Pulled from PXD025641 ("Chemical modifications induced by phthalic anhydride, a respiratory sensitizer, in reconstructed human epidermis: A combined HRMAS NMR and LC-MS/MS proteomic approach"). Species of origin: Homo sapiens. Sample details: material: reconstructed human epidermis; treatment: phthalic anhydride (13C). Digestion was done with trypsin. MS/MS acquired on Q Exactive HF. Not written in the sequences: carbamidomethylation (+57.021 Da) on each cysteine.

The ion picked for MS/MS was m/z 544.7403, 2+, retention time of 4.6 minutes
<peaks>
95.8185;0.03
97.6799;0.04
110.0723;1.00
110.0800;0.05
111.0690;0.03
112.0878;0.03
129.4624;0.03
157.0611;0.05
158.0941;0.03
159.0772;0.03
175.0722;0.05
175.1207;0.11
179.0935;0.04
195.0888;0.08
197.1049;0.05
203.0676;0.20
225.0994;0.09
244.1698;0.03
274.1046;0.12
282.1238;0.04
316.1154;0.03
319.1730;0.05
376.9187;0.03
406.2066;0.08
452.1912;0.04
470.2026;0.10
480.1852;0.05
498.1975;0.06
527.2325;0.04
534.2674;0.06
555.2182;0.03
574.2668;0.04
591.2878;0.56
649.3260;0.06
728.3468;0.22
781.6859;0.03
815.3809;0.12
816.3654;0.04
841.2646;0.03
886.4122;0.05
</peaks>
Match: SDASHGQSGSR
Estimated confidence: almost certain, 99%
Modifications: none | From protein: Filaggrin (FLG, P20930) | Protein's organism: Homo sapiens | Stretches of unproven order: S1-D2, G9-S10
Peak annotations: y1 175.1207; y3 319.1730; y4 406.2066; y5 534.2674; y6 591.2878; y7 728.3468; y8 815.3809; y9 886.4122; b2 203.0676; b3 274.1046; b5 498.1975; b6 555.2182; y1-NH3 158.0941; y6-NH3 574.2668; b5-H2O 480.1852; a2 175.0722; a5 470.2026; int AS 159.0772; int HG 195.0888; int SH-CO 197.1049; int SH 225.0994; int SHG 282.1238; immonium H 110.0723; immonium R-NH3 112.0878